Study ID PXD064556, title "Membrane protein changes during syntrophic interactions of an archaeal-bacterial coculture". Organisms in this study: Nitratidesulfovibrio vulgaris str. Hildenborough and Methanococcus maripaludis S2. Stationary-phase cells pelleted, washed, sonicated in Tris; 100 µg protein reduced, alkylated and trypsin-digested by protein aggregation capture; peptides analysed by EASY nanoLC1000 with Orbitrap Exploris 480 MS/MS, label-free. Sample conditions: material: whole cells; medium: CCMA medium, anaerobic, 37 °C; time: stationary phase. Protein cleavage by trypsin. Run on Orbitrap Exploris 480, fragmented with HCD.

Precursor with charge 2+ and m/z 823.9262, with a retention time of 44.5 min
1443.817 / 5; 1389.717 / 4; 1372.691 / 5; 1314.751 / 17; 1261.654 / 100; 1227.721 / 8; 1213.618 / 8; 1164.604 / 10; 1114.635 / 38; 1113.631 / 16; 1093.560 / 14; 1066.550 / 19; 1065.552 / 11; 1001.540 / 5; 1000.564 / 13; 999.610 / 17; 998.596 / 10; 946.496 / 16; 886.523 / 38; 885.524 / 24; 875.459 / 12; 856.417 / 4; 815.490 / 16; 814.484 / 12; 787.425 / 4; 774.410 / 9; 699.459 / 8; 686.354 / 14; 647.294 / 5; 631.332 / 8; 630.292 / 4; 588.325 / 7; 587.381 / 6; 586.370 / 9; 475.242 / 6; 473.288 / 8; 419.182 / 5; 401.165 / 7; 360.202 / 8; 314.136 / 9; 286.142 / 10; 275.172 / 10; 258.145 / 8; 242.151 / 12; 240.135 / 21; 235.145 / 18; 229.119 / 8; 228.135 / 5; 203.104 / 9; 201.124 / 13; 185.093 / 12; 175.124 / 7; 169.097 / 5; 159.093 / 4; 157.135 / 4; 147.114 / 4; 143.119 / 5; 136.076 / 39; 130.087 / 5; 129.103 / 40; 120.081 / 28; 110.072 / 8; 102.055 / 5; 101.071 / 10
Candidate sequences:
  GSIQPAFATWLWNR, almost certain
PTMs: none | Chemical formula: C78H111N21O19 | Source protein: Elongation factor G (DVU_0881, Q72DP8) | Residues: 59-72 | Protein's organism: Nitratidesulfovibrio vulgaris | Precursor neutral mass: 1645.838 Da | Residues the ladder does not order: G1-I3, W12-R14
Fragment ions: 1261.654 [y10], 120.081 [imm F], 240.135 [b3-H2O], 946.496 [y7], 686.354 [y11-H2O^2], 1093.560 [y8], 875.459 [y6], 1164.604 [y9], 101.071 [imm Q], 774.410 [y5], 631.332 [y10^2], 258.145 [b3], 588.325 [y4], 475.242 [y3], 1372.691 [y11-NH3], 1389.717 [y11], 856.417 [b9-NH3], 159.093 [imm W]